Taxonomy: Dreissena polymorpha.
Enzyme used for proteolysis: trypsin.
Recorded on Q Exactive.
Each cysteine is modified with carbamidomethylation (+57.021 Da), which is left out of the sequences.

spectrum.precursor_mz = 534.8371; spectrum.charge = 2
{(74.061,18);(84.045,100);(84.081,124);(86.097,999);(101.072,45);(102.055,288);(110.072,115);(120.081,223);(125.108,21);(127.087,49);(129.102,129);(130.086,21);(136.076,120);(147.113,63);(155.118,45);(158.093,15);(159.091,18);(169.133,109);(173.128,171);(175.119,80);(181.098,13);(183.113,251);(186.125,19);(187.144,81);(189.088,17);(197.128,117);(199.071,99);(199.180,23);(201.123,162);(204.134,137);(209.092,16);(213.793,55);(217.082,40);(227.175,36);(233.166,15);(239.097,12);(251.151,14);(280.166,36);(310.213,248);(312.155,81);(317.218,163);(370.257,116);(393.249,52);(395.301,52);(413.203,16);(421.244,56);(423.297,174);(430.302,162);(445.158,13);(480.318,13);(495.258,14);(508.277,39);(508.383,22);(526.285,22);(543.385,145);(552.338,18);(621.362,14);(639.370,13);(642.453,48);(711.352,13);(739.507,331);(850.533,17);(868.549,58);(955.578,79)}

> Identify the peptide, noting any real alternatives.
  LSEPVLLLGK (prob. 0.99)

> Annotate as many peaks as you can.
m/z 147.113: y1
m/z 204.134: y2
m/z 317.218: y3
m/z 430.302: y4
m/z 543.385: y5
m/z 642.453: y6
m/z 739.507: y7
m/z 370.257: y7++
m/z 868.549: y8
m/z 955.578: y9
m/z 201.123: b2
m/z 526.285: b5
m/z 639.370: b6
m/z 129.102: y1-H2O
m/z 130.086: y1-NH3
m/z 186.125: y2-H2O
m/z 850.533: y8-H2O
m/z 183.113: b2-H2O
m/z 312.155: b3-H2O
m/z 508.277: b5-H2O
m/z 621.362: b6-H2O
m/z 173.128: a2
m/z 169.133: int PV-CO
m/z 189.088: int SE-CO
m/z 197.128: int PV
m/z 199.071: int SE-H2O
m/z 199.180: int LL-CO
m/z 217.082: int SE
m/z 227.175: int LL
m/z 310.213: int PVL
m/z 413.203: int SEPV
m/z 423.297: int PVLL
m/z 84.045: Imm-E-H2O
m/z 84.081: Imm-K-NH3
m/z 86.097: Imm-L/I
m/z 102.055: Imm-E

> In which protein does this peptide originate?
Small ribosomal subunit protein uS9 (DPMN_006283, A0A9D4MRP1), residues 51 to 60.

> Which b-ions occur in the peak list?
b2, b5 and b6.